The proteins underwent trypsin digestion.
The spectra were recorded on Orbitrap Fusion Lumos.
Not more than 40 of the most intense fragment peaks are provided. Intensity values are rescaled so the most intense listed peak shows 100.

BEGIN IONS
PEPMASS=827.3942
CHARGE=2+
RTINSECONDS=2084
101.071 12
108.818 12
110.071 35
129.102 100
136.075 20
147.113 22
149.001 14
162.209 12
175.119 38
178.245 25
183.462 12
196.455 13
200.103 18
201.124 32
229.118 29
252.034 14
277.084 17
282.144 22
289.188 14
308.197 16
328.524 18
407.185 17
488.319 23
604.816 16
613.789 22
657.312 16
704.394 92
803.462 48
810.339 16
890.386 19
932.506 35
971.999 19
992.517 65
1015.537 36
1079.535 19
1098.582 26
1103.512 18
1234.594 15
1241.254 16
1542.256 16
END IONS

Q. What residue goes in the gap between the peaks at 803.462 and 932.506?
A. Measured gap 129.044 versus residue mass 129.043: a match to glutamate (E).

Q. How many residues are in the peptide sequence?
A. The peptide has 14 residues.

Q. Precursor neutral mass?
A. (m/z − 1.00728) × 2 = 1652.774 Da.

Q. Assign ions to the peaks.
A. y1 (175.119) | y4 (488.319) | y6 (704.394) | y7 (803.462) | y8 (932.506) | y9 (1079.535) | y10²⁺ (613.789) | b2 (229.118) | y9-CH4SO (1015.537) | b3-H2O (282.144) | a2 (201.124) | immonium Q (101.071)

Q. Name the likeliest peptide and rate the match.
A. EVAQM[+15.9949]M[+15.9949]EVSESLLR
Certainty: secure, 99%
Next best: none